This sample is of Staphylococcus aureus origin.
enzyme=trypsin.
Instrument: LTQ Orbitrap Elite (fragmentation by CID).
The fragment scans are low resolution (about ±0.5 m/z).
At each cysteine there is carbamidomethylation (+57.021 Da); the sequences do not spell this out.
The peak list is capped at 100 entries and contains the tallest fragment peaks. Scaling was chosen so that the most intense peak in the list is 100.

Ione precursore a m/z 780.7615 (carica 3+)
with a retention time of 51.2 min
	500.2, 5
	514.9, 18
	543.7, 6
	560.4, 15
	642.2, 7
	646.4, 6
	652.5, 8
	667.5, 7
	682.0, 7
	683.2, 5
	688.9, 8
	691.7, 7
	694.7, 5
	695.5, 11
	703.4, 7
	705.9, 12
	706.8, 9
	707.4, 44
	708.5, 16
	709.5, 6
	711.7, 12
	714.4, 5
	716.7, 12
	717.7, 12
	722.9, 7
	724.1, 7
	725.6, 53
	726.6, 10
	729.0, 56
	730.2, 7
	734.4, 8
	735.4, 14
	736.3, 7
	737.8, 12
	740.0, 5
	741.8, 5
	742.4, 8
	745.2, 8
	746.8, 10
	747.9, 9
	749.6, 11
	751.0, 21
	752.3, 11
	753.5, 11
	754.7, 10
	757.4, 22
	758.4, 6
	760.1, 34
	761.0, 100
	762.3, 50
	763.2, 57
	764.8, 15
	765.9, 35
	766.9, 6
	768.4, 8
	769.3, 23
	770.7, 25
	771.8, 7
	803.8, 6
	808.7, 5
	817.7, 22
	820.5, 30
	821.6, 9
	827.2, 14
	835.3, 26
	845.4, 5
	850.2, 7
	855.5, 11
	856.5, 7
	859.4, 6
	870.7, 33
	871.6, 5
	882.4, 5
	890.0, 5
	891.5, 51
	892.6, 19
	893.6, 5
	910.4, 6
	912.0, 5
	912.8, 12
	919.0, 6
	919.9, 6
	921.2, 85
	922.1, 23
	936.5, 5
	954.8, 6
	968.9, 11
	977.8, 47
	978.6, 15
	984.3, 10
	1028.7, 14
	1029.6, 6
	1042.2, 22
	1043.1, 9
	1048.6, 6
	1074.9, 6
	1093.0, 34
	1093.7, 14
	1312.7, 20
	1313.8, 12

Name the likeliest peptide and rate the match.
GVTELTAEERLLHAIFGEKAR
How sure: almost certain
Close rivals: -

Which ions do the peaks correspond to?
500.2 is b5 | 514.9 is y9++ | 560.4 is y5 | 705.9 is y12++ | 707.4 is y6 | 708.5 is y6 iso1 | 725.6 is b13++ | 729.0 is y19+++ | 761.0 is b14++ | 770.7 is y13++ | 817.7 is b15++ | 820.5 is y7 | 821.6 is y7 iso1 | 835.3 is y14++ | 870.7 is y15++ | 891.5 is y8 | 892.6 is y8 iso1 | 921.2 is y16++ | 977.8 is y17++ | 984.3 is b18++ | 1028.7 is y9 | 1029.6 is y9 iso1 | 1042.2 is y18++ | 1093.0 is y19++ | 1312.7 is b12 | 1313.8 is b12 iso1